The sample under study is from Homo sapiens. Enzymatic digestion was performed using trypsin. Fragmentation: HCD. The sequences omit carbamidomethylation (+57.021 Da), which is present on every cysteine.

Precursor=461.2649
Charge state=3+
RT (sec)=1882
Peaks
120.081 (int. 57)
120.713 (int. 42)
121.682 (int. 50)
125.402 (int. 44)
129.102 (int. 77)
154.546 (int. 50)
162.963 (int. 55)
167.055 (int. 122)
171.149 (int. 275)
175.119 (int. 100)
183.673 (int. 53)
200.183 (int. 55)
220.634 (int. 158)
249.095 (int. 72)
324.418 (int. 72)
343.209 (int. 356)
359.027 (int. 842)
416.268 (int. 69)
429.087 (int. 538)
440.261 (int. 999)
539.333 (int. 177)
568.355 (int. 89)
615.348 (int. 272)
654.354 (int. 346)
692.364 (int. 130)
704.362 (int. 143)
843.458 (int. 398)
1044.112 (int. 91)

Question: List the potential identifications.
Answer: KVVSSNIDVPPAR, firm, 99%

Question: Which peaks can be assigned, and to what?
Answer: y1 (175.12) | y4^2 (220.63) | y3 (343.21) | y4 (440.26) | y5 (539.33) | b6 (615.35) | y6 (654.35) | b8 (843.46)

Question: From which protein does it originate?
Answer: Zinc finger protein 704 (ZNF704, Q6ZNC4), residues 62 to 74.

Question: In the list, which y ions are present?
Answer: y1, y3, y4, y5 and y6.